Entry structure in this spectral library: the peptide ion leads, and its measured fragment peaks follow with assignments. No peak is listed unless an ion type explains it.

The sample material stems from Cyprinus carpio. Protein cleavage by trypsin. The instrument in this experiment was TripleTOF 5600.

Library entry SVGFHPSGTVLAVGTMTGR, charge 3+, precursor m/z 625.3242
110.07 <12>[imm H] 120.08 <19>[imm F] 159.12 <12>[a2] 175.12 <12>[y1]
333.19 <18>[y3] 352.18 <24>[y7-18(2+)] 565.28 <19>[y5] 622.30 <100>[y6]
712.33 <18>[b7] 721.36 <66>[y7] 870.41 <18>[b9] 951.45 <36>[b10-18]
969.48 <99>[b10] 1082.57 <31>[b11] 1135.61 <12>[b12-18] 1153.59 <61>[b12]
1786.94 <6>[y18]
Confidence: confident, 99%

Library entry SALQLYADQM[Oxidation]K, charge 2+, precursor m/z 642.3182
131.08 <8>[a2] 136.07 <9>[imm Y] 159.08 <7>[b2] 242.15 <34>[internal LQ]
272.16 <23>[b3] 294.15 <24>[y2] 358.21 <8>[y3-64] 383.19 <9>[b4-17]
400.22 <30>[b4] 422.21 <9>[y3] 473.24 <15>[y4-64] 497.74 <12>[y8-18(2+)]
537.23 <18>[y4] 544.27 <23>[y5-64] 563.28 <8>[y9(2+)] 608.27 <45>[y5]
707.34 <48>[y6-64] 747.41 <4>[b7] 771.33 <100>[y6] 820.42 <52>[y7-64]
866.41 <5>[y7-18] 884.42 <83>[y7] 994.46 <5>[y8-18] 995.45 <31>[y8-17]
1012.48 <35>[y8] 1061.56 <3>[y9-64] 1125.58 <4>[y9]
Confidence: confident, 99%

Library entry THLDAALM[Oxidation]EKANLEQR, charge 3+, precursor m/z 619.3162
110.07 <11>[imm H] 175.12 <7>[y1] 211.12 <8>[a2] 221.10 <4>[b2-18]
229.12 <9>[internal LD] 239.11 <80>[b2] 251.15 <6>[internal HL] 258.11 <15>[internal EQ]
277.08 <4>[internal M[Oxidation]E] 286.15 <5>[y2-17] 300.16 <12>[internal LDA] 303.18 <32>[y2]
334.19 <4>[b3-18] 352.20 <28>[b3] 371.19 <16>[internal LEQ] 429.75 <5>[y7(2+)]
432.22 <10>[y3] 467.23 <9>[b4] 494.27 <4>[y8(2+)] 528.28 <3>[y4-17]
538.27 <10>[b5] 545.30 <11>[y4] 567.79 <7>[y9(2+)] 581.31 <7>[a6]
585.64 <20>[y15(3+)] 591.29 <5>[b6-18] 597.98 <10>[p-64(3+)] 609.30 <26>[b6]
613.31 <3>[p-18(3+)] 624.33 <7>[y10(2+)] 642.32 <4>[y5-17] 659.34 <54>[y5]
663.36 <14>[y12-64(2+)] 695.36 <15>[y12(2+)] 704.37 <8>[b7-18] 712.36 <6>[y6-18]
713.36 <6>[y6-17] 722.38 <17>[b7] 730.39 <100>[y6] 752.88 <35>[y13(2+)]
777.42 <40>[y14-64(2+)] 809.42 <69>[y14(2+)] 858.48 <43>[y7] 869.43 <5>[b8]
934.46 <4>[b9-64] 969.51 <6>[y8-18] 970.50 <4>[y8-17] 987.52 <50>[y8]
998.46 <7>[b9] 1070.56 <41>[y9-64] 1134.56 <15>[y9] 1247.64 <3>[y10]
1254.68 <4>[y11-64]
Confidence: confident, 99%

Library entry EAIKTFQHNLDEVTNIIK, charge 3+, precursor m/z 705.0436
120.08 <24>[imm F] 129.10 <100>[y1-18] 173.09 <16>[a2] 201.09 <33>[b2]
260.19 <32>[y2] 296.16 <17>[b3-18] 526.26 <24>[b9-18(2+)] 535.27 <24>[b9(2+)]
543.32 <24>[b5] 588.36 <49>[y5] 591.82 <25>[b10(2+)] 649.33 <25>[b11(2+)]
687.43 <41>[y6] 699.37 <41>[p-17(3+)] 818.44 <27>[b7] 861.94 <26>[b15-18(2+)]
900.48 <48>[y15(2+)] 931.52 <72>[y8] 1280.61 <24>[b11-17]
Confidence: confident, 99%